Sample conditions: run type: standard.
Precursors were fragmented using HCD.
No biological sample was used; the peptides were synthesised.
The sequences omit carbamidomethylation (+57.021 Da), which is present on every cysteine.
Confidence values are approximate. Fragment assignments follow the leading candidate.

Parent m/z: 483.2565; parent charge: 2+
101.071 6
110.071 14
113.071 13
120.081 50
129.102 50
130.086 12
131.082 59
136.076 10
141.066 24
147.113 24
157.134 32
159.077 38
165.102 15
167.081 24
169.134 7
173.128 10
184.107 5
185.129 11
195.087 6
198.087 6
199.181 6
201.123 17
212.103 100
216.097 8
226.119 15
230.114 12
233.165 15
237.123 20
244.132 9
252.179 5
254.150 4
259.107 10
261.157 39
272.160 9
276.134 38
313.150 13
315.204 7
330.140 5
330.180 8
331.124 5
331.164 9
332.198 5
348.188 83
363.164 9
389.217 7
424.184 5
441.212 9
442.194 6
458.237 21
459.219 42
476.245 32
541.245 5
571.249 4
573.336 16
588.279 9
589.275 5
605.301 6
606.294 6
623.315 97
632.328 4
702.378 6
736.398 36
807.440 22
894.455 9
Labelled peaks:
147.113  y1
261.157  y2
348.188  y3
476.245  y4
623.315  y5
736.398  y6
807.440  y7
159.077  b2
230.114  b3
129.102  y1-H2O
130.086  y1-NH3
244.132  y2-NH3
330.180  y3-H2O
331.164  y3-NH3
458.237  y4-H2O
459.219  y4-NH3
605.301  y5-H2O
606.294  y5-NH3
141.066  b2-H2O
212.103  b3-H2O
131.082  a2
157.134  AL-CO internal
185.129  AL internal
198.087  QS-H2O internal
216.097  QS internal
254.150  SAL-H2O internal
272.160  SAL internal
276.134  FQ internal
330.140  QSN internal
332.198  ALF internal
363.164  FQS internal
389.217  LFQ internal
101.071  imm Q
120.081  imm F
Best candidate: ASALFQSNK, probability 99%
Formula: C42H68N12O14
Error: +0.7 ppm
Share of listed intensity explained: 76%
Observed mass: 964.498 Da